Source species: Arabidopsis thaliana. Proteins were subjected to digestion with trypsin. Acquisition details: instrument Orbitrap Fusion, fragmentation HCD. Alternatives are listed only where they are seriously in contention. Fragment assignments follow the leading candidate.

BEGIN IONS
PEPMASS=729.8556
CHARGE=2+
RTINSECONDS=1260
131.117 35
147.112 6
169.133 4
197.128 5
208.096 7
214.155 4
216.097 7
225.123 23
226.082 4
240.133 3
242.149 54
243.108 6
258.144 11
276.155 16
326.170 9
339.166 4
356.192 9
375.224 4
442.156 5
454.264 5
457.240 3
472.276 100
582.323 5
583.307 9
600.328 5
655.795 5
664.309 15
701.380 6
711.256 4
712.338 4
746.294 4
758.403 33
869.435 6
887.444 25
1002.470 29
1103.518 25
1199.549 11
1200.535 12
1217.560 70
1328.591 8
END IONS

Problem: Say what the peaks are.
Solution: y1 +K 147.112; y2 +E 276.155; y3 +V 375.224; y4 +P 472.276; y5 +Q 600.328; y6 +T 701.380; y7 +G 758.403; y8 +E 887.444; y9 +D 1002.470; y10 +T 1103.518; y11 +N 1217.560; b2 +LQ 242.149; b3 +N 356.192; b4 +T 457.240; y2-18 258.144; y4-18 454.264; y5-18 582.323; y5-17 583.307; y8-18 869.435; y11-18 1199.549; y11-17 1200.535; y12-17 1328.591; y12-18^2 664.309; b2-17 225.123; b3-17 339.166; a2 214.155; internal PV-28 169.133; internal PV 197.128; internal NT 216.097; internal QN 243.108; internal PVE 326.170

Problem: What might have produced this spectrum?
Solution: LQNTDEGTQPVEK
Chance of being right: 0.99

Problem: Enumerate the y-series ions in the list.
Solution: y1, y2, y3, y4, y5, y6, y7, y8, y9, y10 and y11.

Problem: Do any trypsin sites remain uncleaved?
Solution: Zero missed sites.

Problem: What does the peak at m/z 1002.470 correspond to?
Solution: m/z 1002.470 is labelled y9, which refers to the last 9 residues (DEGTQPVEK), charge 1+.